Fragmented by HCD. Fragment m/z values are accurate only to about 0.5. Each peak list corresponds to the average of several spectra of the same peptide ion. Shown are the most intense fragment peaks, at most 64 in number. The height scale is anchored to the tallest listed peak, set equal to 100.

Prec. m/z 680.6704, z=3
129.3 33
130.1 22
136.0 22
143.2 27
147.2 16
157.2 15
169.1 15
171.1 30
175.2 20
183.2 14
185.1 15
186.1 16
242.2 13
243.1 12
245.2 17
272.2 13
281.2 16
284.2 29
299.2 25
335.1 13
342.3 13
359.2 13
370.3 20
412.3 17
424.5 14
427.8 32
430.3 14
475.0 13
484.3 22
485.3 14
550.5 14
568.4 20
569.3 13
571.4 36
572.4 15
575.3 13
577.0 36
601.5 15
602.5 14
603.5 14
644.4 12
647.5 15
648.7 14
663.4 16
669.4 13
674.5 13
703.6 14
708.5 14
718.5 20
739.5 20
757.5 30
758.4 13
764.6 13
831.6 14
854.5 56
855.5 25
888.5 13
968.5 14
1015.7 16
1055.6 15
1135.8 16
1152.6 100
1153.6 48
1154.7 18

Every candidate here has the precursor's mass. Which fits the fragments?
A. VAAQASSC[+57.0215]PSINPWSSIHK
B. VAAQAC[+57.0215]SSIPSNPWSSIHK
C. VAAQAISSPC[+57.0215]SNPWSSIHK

Answer: B
b and y ions matched to peaks: 11 for A, 16 for B and 12 for C.

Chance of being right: 99%
Interpreted peaks: y1 +K at 147.2 | y2 +H at 284.2 | y5 +SSI at 571.4 | y6 +W at 757.5 | y7 +P at 854.5 | y7²⁺ at 427.8 | y8 +N at 968.5 | y9 +S at 1055.6 | y10 +P at 1152.6 | y10²⁺ at 577.0 | b2 +VA at 171.1 | b3 +A at 242.2 | b4 +Q at 370.3 | b6 +AC[+57.0215] at 601.5 | b9 +SSI at 888.5 | y1-H2O at 129.3 | a2 at 143.2 | a4 at 342.3 | y4 or b10-H2O²⁺ at 484.3 | y5+i at 572.4 | y7+i at 855.5 | y10+i at 1153.6